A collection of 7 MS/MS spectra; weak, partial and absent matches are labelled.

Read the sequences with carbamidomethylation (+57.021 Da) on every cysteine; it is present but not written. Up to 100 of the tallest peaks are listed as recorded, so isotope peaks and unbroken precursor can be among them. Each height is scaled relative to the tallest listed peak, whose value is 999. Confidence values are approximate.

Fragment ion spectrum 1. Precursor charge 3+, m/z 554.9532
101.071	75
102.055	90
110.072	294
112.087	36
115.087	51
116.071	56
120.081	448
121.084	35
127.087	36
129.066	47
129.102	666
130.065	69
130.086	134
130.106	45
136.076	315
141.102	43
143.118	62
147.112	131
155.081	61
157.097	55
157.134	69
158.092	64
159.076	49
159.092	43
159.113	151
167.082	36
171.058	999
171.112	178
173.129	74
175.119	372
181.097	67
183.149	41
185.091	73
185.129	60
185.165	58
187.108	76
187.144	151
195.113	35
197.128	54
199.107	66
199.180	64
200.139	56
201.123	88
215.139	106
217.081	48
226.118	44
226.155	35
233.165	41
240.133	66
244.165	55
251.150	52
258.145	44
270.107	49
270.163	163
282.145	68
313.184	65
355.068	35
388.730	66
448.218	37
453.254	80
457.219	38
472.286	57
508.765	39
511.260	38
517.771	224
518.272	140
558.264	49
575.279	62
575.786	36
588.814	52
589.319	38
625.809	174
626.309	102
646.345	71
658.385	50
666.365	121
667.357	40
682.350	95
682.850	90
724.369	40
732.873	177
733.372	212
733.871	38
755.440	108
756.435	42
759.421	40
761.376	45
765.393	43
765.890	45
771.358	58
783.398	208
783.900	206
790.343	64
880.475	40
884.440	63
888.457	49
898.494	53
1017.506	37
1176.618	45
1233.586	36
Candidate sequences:
1. PTTLTDEEINRFAR - 0.99
Bond coverage: 8 of 13
From protein: C-1-tetrahydrofolate synthase, cytoplasmic (MTHFD1, P11586)
Organism: Homo sapiens
Observed mass: 1661.838 Da
Order not shown by the fragments: T5-D6, I9-A13
Annotated peaks:
| m/z | ion |
|---|---|
| 175.119 | y(1) |
| 388.730 | y(6)++ |
| 453.254 | y(7)++ |
| 517.771 | y(8)++ |
| 625.809 | y(10)++ |
| 682.350 | y(11)++ |
| 732.873 | y(12)++ |
| 783.398 | y(13)++ |
| 199.107 | b(2) |
| 158.092 | y(1)-NH3 |
| 646.345 | y(5)-NH3 |
| 759.421 | y(6)-NH3 |
| 1017.506 | y(8)-NH3 |
| 508.765 | y(8)-H2O++ |
| 1233.586 | y(10)-NH3 |
| 181.097 | b(2)-H2O |
| 282.145 | b(3)-H2O |
| 171.112 | a(2) |
| 102.055 | Imm-E |
| 112.087 | Imm-R-NH3 |
| 120.081 | Imm-F |
| 121.084 | Imm-F isotope |
| 518.272 | y(8)++ isotope |
| 626.309 | y(10)++ isotope |
| 682.850 | y(11)++ isotope |
| 733.372 | y(12)++ isotope |
| 733.871 | y(12)++ 2nd isotope |
| 783.900 | y(13)++ isotope |

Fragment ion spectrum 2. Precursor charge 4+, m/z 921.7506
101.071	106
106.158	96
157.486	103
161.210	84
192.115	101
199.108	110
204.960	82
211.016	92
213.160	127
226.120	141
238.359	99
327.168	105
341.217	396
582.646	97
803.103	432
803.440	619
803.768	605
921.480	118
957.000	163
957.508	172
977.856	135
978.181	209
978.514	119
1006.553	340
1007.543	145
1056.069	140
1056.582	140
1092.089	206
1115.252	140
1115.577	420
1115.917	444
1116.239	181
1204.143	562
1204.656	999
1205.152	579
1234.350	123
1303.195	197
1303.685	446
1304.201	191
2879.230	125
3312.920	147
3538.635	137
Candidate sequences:
1. VLQPSVEPTQPTPQAVVSAAQAGLLRQQEELDRK - 0.60
Observed mass: 3682.973 Da
Annotated peaks:
| m/z | ion |
|---|---|
| 957.000 | y(17)++ |
| 1006.553 | y(18)++ |
| 1056.069 | y(19)++ |
| 1204.143 | y(22)++ |
| 803.103 | y(22)+++ |
| 1303.195 | y(24)++ |
| 977.856 | y(27)+++ |
| 1115.252 | y(31)+++ |
| 213.160 | b(2) |
| 341.217 | b(3) |
| 101.071 | Imm-Q |
| 803.440 | y(22)+++ isotope |
| 803.768 | y(22)+++ 2nd isotope |
| 957.508 | y(17)++ isotope |
| 1115.577 | y(31)+++ isotope |
| 1115.917 | y(31)+++ 2nd isotope |

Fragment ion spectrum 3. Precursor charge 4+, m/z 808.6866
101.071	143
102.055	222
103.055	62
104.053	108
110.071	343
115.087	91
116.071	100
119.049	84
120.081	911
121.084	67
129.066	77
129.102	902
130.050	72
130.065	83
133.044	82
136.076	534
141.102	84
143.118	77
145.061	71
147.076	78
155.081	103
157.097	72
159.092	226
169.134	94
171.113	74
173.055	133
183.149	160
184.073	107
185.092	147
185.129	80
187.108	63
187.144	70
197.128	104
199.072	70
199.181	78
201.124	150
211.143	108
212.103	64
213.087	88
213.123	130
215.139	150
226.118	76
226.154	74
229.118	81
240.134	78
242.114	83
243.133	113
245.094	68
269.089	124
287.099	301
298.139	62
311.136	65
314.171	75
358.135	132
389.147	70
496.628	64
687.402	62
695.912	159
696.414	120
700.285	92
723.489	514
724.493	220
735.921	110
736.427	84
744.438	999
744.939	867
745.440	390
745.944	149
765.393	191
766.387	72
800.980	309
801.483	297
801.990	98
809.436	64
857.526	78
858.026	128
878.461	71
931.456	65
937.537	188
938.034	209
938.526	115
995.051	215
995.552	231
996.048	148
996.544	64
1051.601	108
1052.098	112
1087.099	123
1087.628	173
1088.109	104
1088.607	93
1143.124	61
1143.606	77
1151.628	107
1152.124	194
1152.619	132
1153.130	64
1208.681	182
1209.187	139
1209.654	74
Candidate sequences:
1. DGNASGTTLLEALDCILPPTRPTDKPLRLP - 0.99
Bond coverage: 13 of 29
Observed mass: 3230.717 Da
Order not shown by the fragments: D1-G2, S5-L10, E11-A12, P19-D24, K25-L29
Annotated peaks:
| m/z | ion |
|---|---|
| 116.071 | y(1) |
| 723.489 | y(6) |
| 695.912 | y(12)++ |
| 744.438 | y(13)++ |
| 496.628 | y(13)+++ |
| 800.980 | y(14)++ |
| 857.526 | y(15)++ |
| 937.537 | y(16)++ |
| 995.051 | y(17)++ |
| 1051.601 | y(18)++ |
| 1151.628 | y(20)++ |
| 173.055 | b(2) |
| 287.099 | b(3) |
| 358.135 | b(4) |
| 211.143 | y(2)-H2O |
| 687.402 | y(12)-NH3++ |
| 735.921 | y(13)-NH3++ |
| 1143.124 | y(20)-NH3++ |
| 269.089 | b(3)-H2O |
| 145.061 | a(2) |
| 314.171 | int(LEA) |
| 389.147 | int(LDC) |
| 102.055 | Imm-E |
| 133.044 | Imm-C(cam) |
| 696.414 | y(12)++ isotope |
| 724.493 | y(6) isotope |
| 736.427 | y(13)-NH3++ isotope |
| 744.939 | y(13)++ isotope |
| 745.440 | y(13)++ 2nd isotope |
| 745.944 | y(13)++ 3rd isotope |
| 801.483 | y(14)++ isotope |
| 801.990 | y(14)++ 2nd isotope |
| 858.026 | y(15)++ isotope |
| 938.034 | y(16)++ isotope |
| 995.552 | y(17)++ isotope |
| 996.048 | y(17)++ 2nd isotope |
| 996.544 | y(17)++ 3rd isotope |
| 1052.098 | y(18)++ isotope |
| 1152.124 | y(20)++ isotope |
| 1152.619 | y(20)++ 2nd isotope |
| 1153.130 | y(20)++ 3rd isotope |

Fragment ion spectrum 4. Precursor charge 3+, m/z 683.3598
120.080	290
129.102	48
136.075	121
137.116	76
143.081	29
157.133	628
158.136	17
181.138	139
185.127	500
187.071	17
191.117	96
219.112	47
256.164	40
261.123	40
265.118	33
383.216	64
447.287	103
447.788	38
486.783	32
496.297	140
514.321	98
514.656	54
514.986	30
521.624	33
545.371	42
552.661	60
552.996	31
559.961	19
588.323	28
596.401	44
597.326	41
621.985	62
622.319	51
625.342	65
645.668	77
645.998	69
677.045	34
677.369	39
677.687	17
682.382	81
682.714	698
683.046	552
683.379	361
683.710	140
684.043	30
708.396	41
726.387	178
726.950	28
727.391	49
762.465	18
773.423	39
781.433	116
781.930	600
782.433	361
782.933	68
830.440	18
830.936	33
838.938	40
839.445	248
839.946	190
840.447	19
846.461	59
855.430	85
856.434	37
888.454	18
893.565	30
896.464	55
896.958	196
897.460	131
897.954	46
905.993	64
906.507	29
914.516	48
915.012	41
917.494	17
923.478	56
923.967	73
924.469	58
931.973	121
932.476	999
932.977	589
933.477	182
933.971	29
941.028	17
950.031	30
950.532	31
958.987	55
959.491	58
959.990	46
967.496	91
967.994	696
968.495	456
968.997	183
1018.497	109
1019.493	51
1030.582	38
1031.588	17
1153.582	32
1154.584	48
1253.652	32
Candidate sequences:
1. LAADDFRLKYENELTLH - 0.90
Bond coverage: 9 of 16
From protein: Keratin, type I cytoskeletal 28 (KRT28, Q7Z3Y7)
Organism: Homo sapiens
Observed mass: 2047.058 Da
Order not shown by the fragments: R7-K9, N12-H17
Annotated peaks:
| m/z | ion |
|---|---|
| 726.387 | y(6) |
| 855.430 | y(7) |
| 1018.497 | y(8) |
| 708.396 | y(11)++ |
| 781.930 | y(12)++ |
| 839.445 | y(13)++ |
| 896.958 | y(14)++ |
| 932.476 | y(15)++ |
| 621.985 | y(15)+++ |
| 967.994 | y(16)++ |
| 645.668 | y(16)+++ |
| 1030.582 | b(9) |
| 597.326 | b(10)++ |
| 773.423 | y(12)-NH3++ |
| 830.440 | y(13)-H2O++ |
| 923.478 | y(15)-H2O++ |
| 923.967 | y(15)-NH3++ |
| 958.987 | y(16)-H2O++ |
| 588.323 | b(10)-H2O++ |
| 830.936 | b(14)-H2O++ |
| 677.687 | precursor-NH3+++ |
| 120.080 | Imm-F |
| 136.075 | Imm-Y |
| 622.319 | y(15)+++ isotope |
| 645.998 | y(16)+++ isotope |
| 727.391 | y(6) isotope |
| 782.433 | y(12)++ isotope |
| 782.933 | y(12)++ 2nd isotope |
| 839.946 | y(13)++ isotope |
| 840.447 | y(13)++ 2nd isotope |
| 856.434 | y(7) isotope |
| 897.460 | y(14)++ isotope |
| 897.954 | y(14)++ 2nd isotope |
| 924.469 | y(15)-NH3++ isotope |
| 932.977 | y(15)++ isotope |
| 933.477 | y(15)++ 2nd isotope |
| 933.971 | y(15)++ 3rd isotope |
| 959.491 | y(16)-H2O++ isotope |
| 959.990 | y(16)-H2O++ 2nd isotope |
| 968.495 | y(16)++ isotope |
| 968.997 | y(16)++ 2nd isotope |
| 1019.493 | y(8) isotope |
| 1031.588 | b(9) isotope |

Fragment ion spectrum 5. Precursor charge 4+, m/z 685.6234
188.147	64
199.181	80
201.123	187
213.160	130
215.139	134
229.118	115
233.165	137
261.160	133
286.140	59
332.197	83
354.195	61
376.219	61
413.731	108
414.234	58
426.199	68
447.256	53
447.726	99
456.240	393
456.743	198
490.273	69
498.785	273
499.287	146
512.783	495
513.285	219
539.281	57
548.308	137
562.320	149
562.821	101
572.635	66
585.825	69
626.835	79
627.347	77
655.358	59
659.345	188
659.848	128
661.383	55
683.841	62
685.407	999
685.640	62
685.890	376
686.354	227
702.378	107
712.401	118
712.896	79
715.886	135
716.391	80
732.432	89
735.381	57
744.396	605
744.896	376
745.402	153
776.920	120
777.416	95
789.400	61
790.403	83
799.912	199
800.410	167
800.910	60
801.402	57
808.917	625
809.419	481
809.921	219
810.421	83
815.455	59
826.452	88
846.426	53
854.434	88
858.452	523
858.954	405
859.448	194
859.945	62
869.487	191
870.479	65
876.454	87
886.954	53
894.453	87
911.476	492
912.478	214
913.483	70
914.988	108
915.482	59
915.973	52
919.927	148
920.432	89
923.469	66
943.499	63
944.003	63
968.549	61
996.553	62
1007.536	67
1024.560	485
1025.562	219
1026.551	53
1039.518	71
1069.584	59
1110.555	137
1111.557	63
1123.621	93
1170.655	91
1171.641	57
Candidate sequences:
1. KVIHDNFGIVEGLM(ox)TTVHAITATQK - 0.99
Bond coverage: 17 of 24
From protein: Glyceraldehyde-3-phosphate dehydrogenase (GAPDH, P04406)
Organism: Homo sapiens
Observed mass: 2738.464 Da
Order not shown by the fragments: K1-N6, T23-K25
Annotated peaks:
| m/z | ion |
|---|---|
| 376.219 | y(3) |
| 447.256 | y(4) |
| 548.308 | y(5) |
| 661.383 | y(6) |
| 732.432 | y(7) |
| 869.487 | y(8) |
| 968.549 | y(9) |
| 1069.584 | y(10) |
| 1170.655 | y(11) |
| 585.825 | y(11)++ |
| 659.345 | y(12)++ |
| 715.886 | y(13)++ |
| 744.396 | y(14)++ |
| 808.917 | y(15)++ |
| 858.452 | y(16)++ |
| 572.635 | y(16)+++ |
| 914.988 | y(17)++ |
| 943.499 | y(18)++ |
| 354.195 | b(6)++ |
| 854.434 | b(7) |
| 911.476 | b(8) |
| 456.240 | b(8)++ |
| 1024.560 | b(9) |
| 512.783 | b(9)++ |
| 1123.621 | b(10) |
| 562.320 | b(10)++ |
| 626.835 | b(11)++ |
| 655.358 | b(12)++ |
| 627.347 | y(12)-CH4SO++ |
| 712.401 | y(14)-CH4SO++ |
| 735.381 | y(14)-H2O++ |
| 776.920 | y(15)-CH4SO++ |
| 799.912 | y(15)-H2O++ |
| 894.453 | b(8)-NH3 |
| 447.726 | b(8)-NH3++ |
| 1007.536 | b(9)-NH3 |
| 826.452 | a(7) |
| 201.123 | int(TV) |
| 213.160 | int(VI) |
| 215.139 | int(IT) |
| 229.118 | int(VE) |
| 286.140 | int(VEG) |
| 456.743 | b(8)++ isotope |
| 513.285 | b(9)++ isotope |
| 562.821 | b(10)++ isotope |
| 659.848 | y(12)++ isotope |
| 712.896 | y(14)-CH4SO++ isotope |
| 716.391 | y(13)++ isotope |
| 744.896 | y(14)++ isotope |
| 745.402 | y(14)++ 2nd isotope |
| 777.416 | y(15)-CH4SO++ isotope |
| 800.410 | y(15)-H2O++ isotope |
| 800.910 | y(15)-H2O++ 2nd isotope |
| 809.419 | y(15)++ isotope |
| 809.921 | y(15)++ 2nd isotope |
| 810.421 | y(15)++ 3rd isotope |
| 858.954 | y(16)++ isotope |
| 859.448 | y(16)++ 2nd isotope |
| 859.945 | y(16)++ 3rd isotope |
| 912.478 | b(8) isotope |
| 913.483 | b(8) 2nd isotope |
| 915.482 | y(17)++ isotope |
| 944.003 | y(18)++ isotope |
| 1025.562 | b(9) isotope |

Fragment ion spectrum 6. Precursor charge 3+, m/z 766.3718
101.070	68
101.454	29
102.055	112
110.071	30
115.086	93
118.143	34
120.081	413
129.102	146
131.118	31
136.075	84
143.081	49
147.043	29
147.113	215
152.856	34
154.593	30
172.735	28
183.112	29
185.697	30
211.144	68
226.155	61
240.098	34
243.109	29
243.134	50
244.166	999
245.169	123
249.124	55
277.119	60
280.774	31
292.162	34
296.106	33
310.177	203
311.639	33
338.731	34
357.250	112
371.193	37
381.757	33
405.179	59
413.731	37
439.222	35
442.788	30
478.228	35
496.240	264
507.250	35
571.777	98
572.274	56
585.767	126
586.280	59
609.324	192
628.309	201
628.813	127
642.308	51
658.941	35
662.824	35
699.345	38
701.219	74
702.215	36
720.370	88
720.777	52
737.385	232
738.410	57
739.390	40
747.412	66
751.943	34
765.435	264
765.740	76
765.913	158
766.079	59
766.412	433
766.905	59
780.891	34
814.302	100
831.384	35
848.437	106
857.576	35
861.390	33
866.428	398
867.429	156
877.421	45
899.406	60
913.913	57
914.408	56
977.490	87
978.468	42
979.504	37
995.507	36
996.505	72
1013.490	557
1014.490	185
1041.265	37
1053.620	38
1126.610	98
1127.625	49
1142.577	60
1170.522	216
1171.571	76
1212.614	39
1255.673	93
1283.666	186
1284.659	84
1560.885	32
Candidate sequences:
1. (carb)-QNLIKQNCELFEQLGEYK - 0.90
Bond coverage: 10 of 17
From protein: Albumin (ALB, P02768)
Organism: Homo sapiens
Observed mass: 2296.094 Da
Order not shown by the fragments: Q1-C8
Annotated peaks:
| m/z | ion |
|---|---|
| 147.113 | y(1) |
| 310.177 | y(2) |
| 439.222 | y(3) |
| 496.240 | y(4) |
| 609.324 | y(5) |
| 737.385 | y(6) |
| 866.428 | y(7) |
| 1013.490 | y(8) |
| 507.250 | y(8)++ |
| 628.309 | y(10)++ |
| 586.280 | b(9)++ |
| 129.102 | y(1)-H2O |
| 478.228 | y(4)-H2O |
| 371.193 | int(EQL) |
| 405.179 | int(FEQ) |
| 101.070 | Imm-Q |
| 102.055 | Imm-E |
| 120.081 | Imm-F |
| 136.075 | Imm-Y |
| 628.813 | y(10)++ isotope |
| 867.429 | y(7) isotope |
| 1014.490 | y(8) isotope |

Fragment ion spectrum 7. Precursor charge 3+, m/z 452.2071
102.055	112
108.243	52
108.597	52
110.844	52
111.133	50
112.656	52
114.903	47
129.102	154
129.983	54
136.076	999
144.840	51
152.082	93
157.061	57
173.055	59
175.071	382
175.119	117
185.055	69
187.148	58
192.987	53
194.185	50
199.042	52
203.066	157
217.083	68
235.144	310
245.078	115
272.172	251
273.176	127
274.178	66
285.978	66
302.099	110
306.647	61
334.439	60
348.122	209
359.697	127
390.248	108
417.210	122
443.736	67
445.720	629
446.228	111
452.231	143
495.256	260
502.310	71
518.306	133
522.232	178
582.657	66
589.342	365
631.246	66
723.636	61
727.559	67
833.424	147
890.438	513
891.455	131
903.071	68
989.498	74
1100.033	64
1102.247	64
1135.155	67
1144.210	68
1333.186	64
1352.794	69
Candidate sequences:
1. (ac)-CYVGDEAQSKR - 0.99
Bond coverage: 8 of 10
From protein: Beta-actin-like protein 2 (ACTBL2, Q562R1)
Organism: Homo sapiens
Observed mass: 1353.599 Da
Order not shown by the fragments: C1-Y2, S9-K10
Annotated peaks:
| m/z | ion |
|---|---|
| 175.119 | y(1) |
| 390.248 | y(3) |
| 518.306 | y(4) |
| 589.342 | y(5) |
| 359.697 | y(6)++ |
| 833.424 | y(7) |
| 417.210 | y(7)++ |
| 890.438 | y(8) |
| 445.720 | y(8)++ |
| 989.498 | y(9) |
| 495.256 | y(9)++ |
| 173.055 | int(GD) |
| 217.083 | int(DE-CO) |
| 245.078 | int(DE) |
| 302.099 | int(GDE) |
| 102.055 | Imm-E |
| 136.076 | Imm-Y |

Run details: In terms of species, the sample is from Homo sapiens. Ions fragmented via HCD.